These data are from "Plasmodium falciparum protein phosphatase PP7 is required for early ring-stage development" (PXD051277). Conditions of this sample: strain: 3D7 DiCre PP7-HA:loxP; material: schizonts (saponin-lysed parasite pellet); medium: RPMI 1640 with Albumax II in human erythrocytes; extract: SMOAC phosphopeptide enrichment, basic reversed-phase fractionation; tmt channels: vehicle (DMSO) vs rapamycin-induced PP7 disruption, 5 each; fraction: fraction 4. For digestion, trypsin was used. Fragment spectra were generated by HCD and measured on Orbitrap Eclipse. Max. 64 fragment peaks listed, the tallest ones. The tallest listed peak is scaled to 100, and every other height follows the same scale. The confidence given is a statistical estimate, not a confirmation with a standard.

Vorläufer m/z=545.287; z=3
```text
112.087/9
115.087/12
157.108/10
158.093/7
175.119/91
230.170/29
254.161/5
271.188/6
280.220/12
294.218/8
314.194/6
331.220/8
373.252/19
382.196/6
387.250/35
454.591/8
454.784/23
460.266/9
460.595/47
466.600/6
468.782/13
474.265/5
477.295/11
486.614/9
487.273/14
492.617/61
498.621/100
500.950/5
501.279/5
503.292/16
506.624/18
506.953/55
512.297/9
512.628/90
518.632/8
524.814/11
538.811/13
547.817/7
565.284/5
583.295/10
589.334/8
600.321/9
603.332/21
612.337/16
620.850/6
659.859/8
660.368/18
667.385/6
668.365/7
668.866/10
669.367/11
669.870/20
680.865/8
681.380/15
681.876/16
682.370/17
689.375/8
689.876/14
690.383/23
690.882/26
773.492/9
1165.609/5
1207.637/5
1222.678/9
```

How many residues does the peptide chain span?
Length: 9 residues.

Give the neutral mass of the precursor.
1632.839 Da, where the mass equals 3 times (m/z − 1.00728).

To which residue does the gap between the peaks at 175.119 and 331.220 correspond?
Between the peaks lies a gap of 156.101, matching arginine (R), for which the residue mass is 156.101.

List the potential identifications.
[TMT6plex]-K[TMT6plex]GEYS[Phospho]AERR - 0.99

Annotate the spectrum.
imm. R-NH3 = 112.087, y1-H2O = 157.108, y1-NH3 = 158.093, y1 = 175.119, intact tag = 230.170, b1^2 = 294.218, y2-NH3 = 314.194, y2 = 331.220, y6-H3PO4^2 = 382.196, b3^2 = 387.250, y3 = 460.266, b4^2 = 468.782, b5-H3PO4^2 = 503.292, precursor-H3PO4^3 = 512.628, b6-H3PO4^2 = 538.811, y5-H3PO4 = 600.321, b7-H3PO4^2 = 603.332, b8-H3PO4^2 = 681.380, b8-H3PO4^2 M+1 = 681.876, b3 = 773.492

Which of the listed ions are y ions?
y1, y2 and y3.

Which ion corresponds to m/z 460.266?
The signal at m/z 460.266 corresponds to y3, namely the last 3 residues (ERR), charge 1+.